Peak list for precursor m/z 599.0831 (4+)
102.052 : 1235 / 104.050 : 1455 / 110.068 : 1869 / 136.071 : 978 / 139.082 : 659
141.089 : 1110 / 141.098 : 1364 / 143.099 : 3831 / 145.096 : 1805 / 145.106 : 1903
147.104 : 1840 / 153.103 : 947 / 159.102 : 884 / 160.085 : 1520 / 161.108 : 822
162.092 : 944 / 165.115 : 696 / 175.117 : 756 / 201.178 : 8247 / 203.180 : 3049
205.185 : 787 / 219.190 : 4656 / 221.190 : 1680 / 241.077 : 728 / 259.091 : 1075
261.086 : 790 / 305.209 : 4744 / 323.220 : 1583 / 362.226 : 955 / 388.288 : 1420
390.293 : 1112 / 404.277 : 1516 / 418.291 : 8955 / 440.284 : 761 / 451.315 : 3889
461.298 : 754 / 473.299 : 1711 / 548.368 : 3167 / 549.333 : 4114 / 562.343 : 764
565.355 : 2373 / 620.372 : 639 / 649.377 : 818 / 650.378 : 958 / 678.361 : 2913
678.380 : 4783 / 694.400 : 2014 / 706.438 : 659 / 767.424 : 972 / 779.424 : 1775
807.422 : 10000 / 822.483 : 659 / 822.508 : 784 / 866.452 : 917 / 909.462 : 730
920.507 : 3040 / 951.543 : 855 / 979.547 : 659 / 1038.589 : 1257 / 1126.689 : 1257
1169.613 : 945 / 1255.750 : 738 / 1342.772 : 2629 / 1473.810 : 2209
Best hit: [+304.2054]-LMEEIMSEK[+304.2054]ENK[+304.2054]
Match probability: 99%
PTMs: an iTRAQ 8-plex tag on the N-terminus, an iTRAQ 8-plex tag on K9 and an iTRAQ 8-plex tag on K12
Elemental formula: C82[13C]21H177N24[15N]3O32S2
Mass error: -3.2 ppm
Explained intensity: 45%
Protein's organism: Mus musculus
Observed mass: 2392.303 Da
Order not fixed by the main ion series: none
Peak identities: Imm-M 104.050, whole tag 305.209, a1 390.293, b1 418.291, y1 451.315, b2 549.333, y2 565.355, internal SEK[+304.2054] 649.377, a3 650.378, b3 678.380, y3 694.400, a4 779.424, b4 807.422, b5 920.507, y4 1126.689, y5 1255.750, y6 1342.772, y7 1473.810

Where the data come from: Sample origin: Mus musculus. Recorded for this sample: material: cultured fibroblast cells; time: 24 h treatment; medium: DMEM with 10% fetal bovine serum; mixed in run: normal NIH-3T3 and Ras-transformed NIH-3T3 cells treated with vehicle (DMSO), geldanamycin, PU-H71 or pochoxime A. Proteolytic enzyme: trypsin. Instrument used: TripleTOF 5600.